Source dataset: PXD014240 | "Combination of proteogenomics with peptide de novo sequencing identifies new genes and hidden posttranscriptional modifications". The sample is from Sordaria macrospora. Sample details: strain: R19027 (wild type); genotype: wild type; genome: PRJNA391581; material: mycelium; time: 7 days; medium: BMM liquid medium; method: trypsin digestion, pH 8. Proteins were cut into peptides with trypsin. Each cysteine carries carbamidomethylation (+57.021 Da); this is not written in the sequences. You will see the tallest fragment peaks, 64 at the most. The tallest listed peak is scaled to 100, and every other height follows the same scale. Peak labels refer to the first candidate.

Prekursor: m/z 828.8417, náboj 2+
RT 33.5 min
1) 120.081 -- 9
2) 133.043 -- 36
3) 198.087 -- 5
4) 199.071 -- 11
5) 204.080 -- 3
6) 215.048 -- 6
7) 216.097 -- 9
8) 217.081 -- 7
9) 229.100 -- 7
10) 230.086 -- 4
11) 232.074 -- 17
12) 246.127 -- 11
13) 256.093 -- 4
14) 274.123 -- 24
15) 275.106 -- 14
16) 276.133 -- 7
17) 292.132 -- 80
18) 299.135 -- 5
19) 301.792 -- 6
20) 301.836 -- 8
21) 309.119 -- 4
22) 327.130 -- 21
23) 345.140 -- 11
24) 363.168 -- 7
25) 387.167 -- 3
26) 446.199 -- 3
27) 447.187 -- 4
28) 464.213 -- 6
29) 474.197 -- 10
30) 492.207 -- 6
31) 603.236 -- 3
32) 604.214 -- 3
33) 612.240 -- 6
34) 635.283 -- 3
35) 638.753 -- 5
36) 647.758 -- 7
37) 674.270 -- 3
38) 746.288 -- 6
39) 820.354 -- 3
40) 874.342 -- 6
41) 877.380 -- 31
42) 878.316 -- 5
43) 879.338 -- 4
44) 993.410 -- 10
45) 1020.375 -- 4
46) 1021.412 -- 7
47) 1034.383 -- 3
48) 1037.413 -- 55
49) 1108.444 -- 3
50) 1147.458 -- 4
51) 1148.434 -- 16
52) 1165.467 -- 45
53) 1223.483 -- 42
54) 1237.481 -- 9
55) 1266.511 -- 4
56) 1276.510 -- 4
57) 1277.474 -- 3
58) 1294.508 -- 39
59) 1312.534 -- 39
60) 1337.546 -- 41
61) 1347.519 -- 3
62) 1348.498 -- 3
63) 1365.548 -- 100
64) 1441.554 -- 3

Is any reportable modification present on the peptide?
Modifications to report: none.

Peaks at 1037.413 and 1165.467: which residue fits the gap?
They sit 128.054 apart, and that matches glutamine (Q) (residue mass 128.059).

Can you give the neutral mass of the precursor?
By the relation M = (m/z − 1.00728) × 2, M is 1655.669 Da.

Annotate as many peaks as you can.
120.081 imm(F); 133.043 imm(C(cam)); 198.087 b3-H2O; 199.071 SE-H2O internal; 204.080 AC-CO internal; 216.097 b3; 217.081 SE internal; 232.074 AC internal; 274.123 y2-H2O; 276.133 FQ internal; 292.132 y2; 327.130 b4-H2O; 345.140 b4; 363.168 y3; 464.213 a5; 474.197 b5-H2O; 492.207 b5; 603.236 b6-NH3; 612.240 b11 2+; 638.753 b12-H2O 2+; 647.758 b12 2+; 674.270 b13-H2O 2+; 820.354 y7; 877.380 y8; 993.410 b9; 1020.375 y9-NH3; 1037.413 y9; 1108.444 b10; 1147.458 y10-H2O; 1148.434 y10-NH3; 1165.467 y10; 1266.511 a12; 1277.474 b12-NH3; 1294.508 b12; 1312.534 y11; 1337.546 a13; 1365.548 b13

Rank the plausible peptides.
AGSEFQCGRDDAACL, almost certain

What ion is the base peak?
m/z 1365.548 is identified as b13, representing the first 13 residues (AGSEFQCGRDDAA), charge 1+.

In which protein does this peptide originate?
CFEM domain-containing protein (SMACR_07261, A0A8S8ZM81), residues 39 to 53.

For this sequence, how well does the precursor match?
Using the theoretical m/z of 828.8407, one obtains an error of +1.2 ppm.

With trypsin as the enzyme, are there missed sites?
1 altogether: after R9.